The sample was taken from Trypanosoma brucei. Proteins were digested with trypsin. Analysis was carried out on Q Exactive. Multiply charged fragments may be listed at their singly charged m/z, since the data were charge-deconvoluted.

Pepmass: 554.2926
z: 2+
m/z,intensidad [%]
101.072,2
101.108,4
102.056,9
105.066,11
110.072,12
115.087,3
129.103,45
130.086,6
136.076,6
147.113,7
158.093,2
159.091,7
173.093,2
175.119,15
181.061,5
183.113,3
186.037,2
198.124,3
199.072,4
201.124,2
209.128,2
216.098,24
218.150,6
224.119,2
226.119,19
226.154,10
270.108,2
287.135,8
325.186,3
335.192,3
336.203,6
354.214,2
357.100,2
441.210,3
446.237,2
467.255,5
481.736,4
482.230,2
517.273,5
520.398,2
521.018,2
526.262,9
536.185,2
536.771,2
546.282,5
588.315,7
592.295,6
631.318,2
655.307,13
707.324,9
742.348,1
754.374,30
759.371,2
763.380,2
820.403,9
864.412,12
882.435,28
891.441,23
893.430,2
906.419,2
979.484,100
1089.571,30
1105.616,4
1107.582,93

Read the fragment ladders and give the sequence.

Precursor: m/z 554.2926; charge: 2+; neutral mass: 1106.571 Da.

Starting from water plus a proton (19.018), the y series reads from the C-terminus:
y1 175.119: +156.101 = R
y 526.262: +351.143 = an unassigned stretch
y 655.307: +129.045 = E
y 754.374: +99.067 = V
y 882.435: +128.061 = Q
y 979.484: +97.049 = P
Mass difference, last y ion to MH+: 128.09 = K

Beginning at a proton (1.007), read the b ions from the N-terminus:
b2 226.154: +225.147 = a gap (could be K + P, in either order)
b3 354.214: +128.060 = Q

What the steps support is KPQVE<351.143>R; they leave the rest open.

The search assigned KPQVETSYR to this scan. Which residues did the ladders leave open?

351.143 Da is TSY, whose residues add up to 351.143.
The whole peptide comes to 1106.572 Da, against 1106.571 measured.

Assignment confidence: very strong, 99%
Fragment assignments:
- 101.072: Imm-Q
- 101.108: a1
- 102.056: Imm-E
- 136.076: Imm-Y
- 158.093: y1-NH3
- 175.119: y1
- 209.128: b2-NH3
- 226.154: b2
- 325.186: internal PQV
- 336.203: b3-H2O
- 354.214: b3
- 481.736: y8-NH3(2+)
- 526.262: y4
- 655.307: y5
- 754.374: y6
- 864.412: y7-H2O
- 882.435: y7
- 979.484: y8
- 1107.582: p